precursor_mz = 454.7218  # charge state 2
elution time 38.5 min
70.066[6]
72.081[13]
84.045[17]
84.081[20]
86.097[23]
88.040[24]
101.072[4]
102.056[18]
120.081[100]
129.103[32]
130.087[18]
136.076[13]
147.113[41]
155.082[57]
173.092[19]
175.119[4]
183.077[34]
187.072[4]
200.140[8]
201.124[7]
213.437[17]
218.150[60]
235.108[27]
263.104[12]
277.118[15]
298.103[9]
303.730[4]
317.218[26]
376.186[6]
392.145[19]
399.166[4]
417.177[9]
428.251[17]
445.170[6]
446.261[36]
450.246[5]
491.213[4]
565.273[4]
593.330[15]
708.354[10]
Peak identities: y(1) +K 147.113, y(2) +A 218.150, y(3) +V 317.218, y(4) +E 446.261, y(5) +F 593.330, y(6) +D 708.354, y(1)-H2O 129.103, y(1)-NH3 130.087, y(2)-H2O 200.140, y(2)-NH3 201.124, y(4)-H2O 428.251, b(2)-H2O 183.077, b(3)-H2O 298.103, b(4)-H2O 445.170, a(1) 102.056, a(2) 173.092, int. AD 187.072, int. DF-CO 235.108, int. DF 263.104, int. FE 277.118, int. FEV 376.186, int. DFE 392.145, int. DFEV 491.213, immonium V 72.081, immonium E-H2O 84.045, immonium K-NH3 84.081, immonium D 88.040, immonium F 120.081
Candidate sequences:
- EADFEVAK - 99%
Modified residues: none
Formula: C40H61N9O15
Theoretical neutral mass: 907.4287 Da
Mass error: +0.4 ppm
Matched intensity: 80%
Bond coverage: 6 of 7
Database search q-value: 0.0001
Neutral mass: 907.429 Da
Order taken from the database: E1-A2

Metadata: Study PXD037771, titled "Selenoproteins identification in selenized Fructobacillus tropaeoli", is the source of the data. The sample is from Fructobacillus tropaeoli. Experimental condition: strain: CRL 2034; material: cell-free extract; medium: MRSf; time: 24 h growth; extract: size-exclusion chromatography selenium peak fraction, trypsin digest. Enzyme: trypsin. Instrument and fragmentation method: Q Exactive HF, HCD.